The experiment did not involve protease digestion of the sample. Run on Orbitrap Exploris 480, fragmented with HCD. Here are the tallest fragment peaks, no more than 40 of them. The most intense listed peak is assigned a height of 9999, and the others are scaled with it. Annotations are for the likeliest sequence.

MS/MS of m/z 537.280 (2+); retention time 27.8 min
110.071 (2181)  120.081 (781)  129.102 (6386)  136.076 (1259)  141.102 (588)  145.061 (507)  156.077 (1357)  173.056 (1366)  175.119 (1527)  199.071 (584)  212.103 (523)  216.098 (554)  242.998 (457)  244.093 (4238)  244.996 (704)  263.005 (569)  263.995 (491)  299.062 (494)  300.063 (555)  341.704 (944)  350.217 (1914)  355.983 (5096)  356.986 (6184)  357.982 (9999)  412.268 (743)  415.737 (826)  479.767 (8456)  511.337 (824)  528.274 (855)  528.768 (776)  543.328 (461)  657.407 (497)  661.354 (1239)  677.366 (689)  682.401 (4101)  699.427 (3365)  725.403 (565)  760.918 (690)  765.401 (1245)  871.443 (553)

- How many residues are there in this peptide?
  10 amino acid residues.

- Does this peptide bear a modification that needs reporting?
  No modification to report.

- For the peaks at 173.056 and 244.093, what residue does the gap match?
  Peak-to-peak difference 71.037; matches alanine (A), residue mass 71.037.

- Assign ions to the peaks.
  175.119 → y1 +R
699.427 → y6
350.217 → y6^2+
415.737 → y7^2+ +M
479.767 → y9^2+ +GA
173.056 → b2 +DG
244.093 → b3 +A
682.401 → y6-NH3
341.704 → y6-NH3^2+
145.061 → a2
216.098 → a3
528.274 → precursor-H2O^2+
528.768 → precursor-NH3^2+

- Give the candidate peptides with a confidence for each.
  DGAMPSARLR
Estimated confidence: very high, 99%
Next best: -

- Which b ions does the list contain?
  b2 and b3.

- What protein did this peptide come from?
  F-actin-capping protein subunit beta (CAPZB, P47756, Homo sapiens), residues 85 to 94.

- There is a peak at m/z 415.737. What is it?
  That's y7^2+ at m/z 415.737, in other words the last 7 residues (MPSARLR), charge 2+.

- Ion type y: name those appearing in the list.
  y1, y6, y7 and y9.